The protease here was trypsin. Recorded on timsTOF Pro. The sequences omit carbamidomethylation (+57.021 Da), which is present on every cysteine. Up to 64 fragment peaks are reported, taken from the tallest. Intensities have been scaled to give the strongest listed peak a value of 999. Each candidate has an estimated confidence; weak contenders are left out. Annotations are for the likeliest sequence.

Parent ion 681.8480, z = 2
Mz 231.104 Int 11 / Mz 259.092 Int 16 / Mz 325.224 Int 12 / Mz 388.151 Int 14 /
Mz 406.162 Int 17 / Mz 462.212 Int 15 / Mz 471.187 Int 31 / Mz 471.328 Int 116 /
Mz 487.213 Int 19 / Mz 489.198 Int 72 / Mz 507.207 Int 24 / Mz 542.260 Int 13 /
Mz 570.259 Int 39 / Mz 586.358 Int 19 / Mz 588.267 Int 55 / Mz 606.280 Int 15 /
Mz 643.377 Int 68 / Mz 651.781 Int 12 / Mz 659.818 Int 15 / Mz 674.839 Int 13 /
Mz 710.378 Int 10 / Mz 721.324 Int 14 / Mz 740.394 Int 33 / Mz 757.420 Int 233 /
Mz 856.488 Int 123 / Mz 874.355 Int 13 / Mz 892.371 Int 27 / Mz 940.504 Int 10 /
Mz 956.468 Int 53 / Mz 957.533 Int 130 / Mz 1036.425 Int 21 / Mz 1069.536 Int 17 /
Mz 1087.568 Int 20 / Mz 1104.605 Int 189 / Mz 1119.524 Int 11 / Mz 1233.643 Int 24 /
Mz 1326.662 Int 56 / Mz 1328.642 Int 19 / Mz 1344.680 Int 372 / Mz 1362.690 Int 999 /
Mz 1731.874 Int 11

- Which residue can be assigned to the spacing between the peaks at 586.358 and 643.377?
  The spacing comes out at 57.019. That corresponds to glycine (G), residue mass 57.021.

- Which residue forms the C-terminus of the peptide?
  Lysine, K.

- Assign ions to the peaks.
  y4 471.328; y5 586.358; y6 643.377; y7 757.420; y8 856.488; y9 957.533; y10 1104.605; y11 1233.643; b2 259.092; b3 406.162; b4 507.207; b5 606.280; b8 892.371; y7-NH3 740.394; y9-NH3 940.504; y10-NH3 1087.568; b3-H2O 388.151; b4-H2O 489.198; b5-H2O 588.267; b8-H2O 874.355; prec 1362.690; PVK internal 325.224

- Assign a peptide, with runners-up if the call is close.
  #1 EEFTVNGDPVKK, very high

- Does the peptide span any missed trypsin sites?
  The chain stayed uncut after K11, which makes 1.

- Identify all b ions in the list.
  b2, b3, b4, b5 and b8.